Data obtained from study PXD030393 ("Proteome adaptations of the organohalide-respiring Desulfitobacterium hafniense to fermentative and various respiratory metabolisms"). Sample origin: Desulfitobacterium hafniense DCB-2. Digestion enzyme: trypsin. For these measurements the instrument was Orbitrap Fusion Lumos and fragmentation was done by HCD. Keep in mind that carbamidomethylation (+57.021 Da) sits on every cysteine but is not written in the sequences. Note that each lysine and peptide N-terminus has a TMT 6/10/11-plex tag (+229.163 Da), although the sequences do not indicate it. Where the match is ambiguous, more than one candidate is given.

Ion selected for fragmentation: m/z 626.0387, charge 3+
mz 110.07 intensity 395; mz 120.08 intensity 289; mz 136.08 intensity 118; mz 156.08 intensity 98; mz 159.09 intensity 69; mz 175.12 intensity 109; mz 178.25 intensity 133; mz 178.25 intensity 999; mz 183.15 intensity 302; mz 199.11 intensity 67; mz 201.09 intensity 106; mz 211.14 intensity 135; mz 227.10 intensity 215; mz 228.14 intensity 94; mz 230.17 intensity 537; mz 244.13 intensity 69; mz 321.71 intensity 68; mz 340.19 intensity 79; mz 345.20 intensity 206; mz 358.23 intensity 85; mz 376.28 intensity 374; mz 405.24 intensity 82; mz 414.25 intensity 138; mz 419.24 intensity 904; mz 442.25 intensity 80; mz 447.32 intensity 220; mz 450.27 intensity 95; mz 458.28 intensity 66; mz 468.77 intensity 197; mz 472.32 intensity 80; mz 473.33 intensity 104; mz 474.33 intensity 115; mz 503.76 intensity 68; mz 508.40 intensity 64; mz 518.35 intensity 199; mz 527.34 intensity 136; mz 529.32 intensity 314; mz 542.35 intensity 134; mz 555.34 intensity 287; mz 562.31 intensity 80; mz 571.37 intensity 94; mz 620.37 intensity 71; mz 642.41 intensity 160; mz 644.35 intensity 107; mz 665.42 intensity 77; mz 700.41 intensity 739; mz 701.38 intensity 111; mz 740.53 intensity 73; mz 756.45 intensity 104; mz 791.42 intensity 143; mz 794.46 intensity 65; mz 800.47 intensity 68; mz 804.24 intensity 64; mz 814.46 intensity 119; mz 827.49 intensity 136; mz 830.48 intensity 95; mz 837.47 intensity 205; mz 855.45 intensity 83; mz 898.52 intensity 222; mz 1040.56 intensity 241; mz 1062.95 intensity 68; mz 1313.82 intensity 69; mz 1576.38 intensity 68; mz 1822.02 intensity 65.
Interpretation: DAIINAALAEFAAK 98%
Calculated monoisotopic mass: 1875.0871 Da
Precursor error: +3.8 ppm
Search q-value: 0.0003
Organism: Desulfitobacterium hafniense
Observed mass: 1875.094 Da
Marked peaks: intact tag 230.17, y1 376.28, b3 529.32, imm F 120.08, b7 898.52, y2 447.32, b1 345.20, y3 518.35, b4 642.41, b6 827.49, b5 756.45, y4 665.42, parent-17^3 620.37, y5 794.46